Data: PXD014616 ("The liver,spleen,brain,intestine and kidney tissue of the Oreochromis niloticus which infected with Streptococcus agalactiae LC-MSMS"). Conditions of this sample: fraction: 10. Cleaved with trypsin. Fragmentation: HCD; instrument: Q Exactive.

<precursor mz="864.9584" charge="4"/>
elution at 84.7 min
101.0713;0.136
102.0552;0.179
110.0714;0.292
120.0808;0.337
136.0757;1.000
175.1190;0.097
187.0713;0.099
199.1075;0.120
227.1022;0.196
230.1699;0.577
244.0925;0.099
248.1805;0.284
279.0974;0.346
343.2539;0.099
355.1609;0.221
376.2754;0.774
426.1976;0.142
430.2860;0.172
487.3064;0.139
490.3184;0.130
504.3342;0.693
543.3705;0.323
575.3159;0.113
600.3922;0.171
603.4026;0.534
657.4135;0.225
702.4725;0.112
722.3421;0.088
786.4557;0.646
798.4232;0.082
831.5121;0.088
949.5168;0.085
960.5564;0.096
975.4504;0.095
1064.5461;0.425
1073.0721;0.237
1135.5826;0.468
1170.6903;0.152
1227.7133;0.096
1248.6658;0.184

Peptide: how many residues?
Residues: 27.

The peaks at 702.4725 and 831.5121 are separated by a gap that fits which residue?
Between the peaks lies a gap of 129.0396, matching glutamate (E), for which the residue mass is 129.0426.

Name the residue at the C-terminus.
Lysine (K)

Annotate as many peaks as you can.
376.2754 y1 | 504.3342 y2 | 603.4026 y3 | 702.4725 y4 | 831.5121 y5 | 960.5564 y6 | 1170.6903 y8 | 1227.7133 y9 | 430.2860 b2 | 543.3705 b3 | 600.3922 b4 | 657.4135 b5 | 786.4557 b6 | 949.5168 b7 | 1064.5461 b8 | 1135.5826 b9 | 1248.6658 b10 | 487.3064 y2-NH3 | 187.0713 int. GE | 199.1075 int. PE-CO | 227.1022 int. PE | 244.0925 int. GGE | 279.0974 int. YD | 355.1609 int. PEQ | 426.1976 int. PEQA | 101.0713 imm(Q) | 102.0552 imm(E) | 120.0808 imm(F) | 136.0757 imm(Y) | 230.1699 intact tag

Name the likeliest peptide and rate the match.
[TMT6plex]-SILGGEYDALPEQAFYM[Oxidation]VGPIEEVVQK[TMT6plex] - very strong

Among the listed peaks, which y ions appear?
y1, y2, y3, y4, y5, y6, y8 and y9.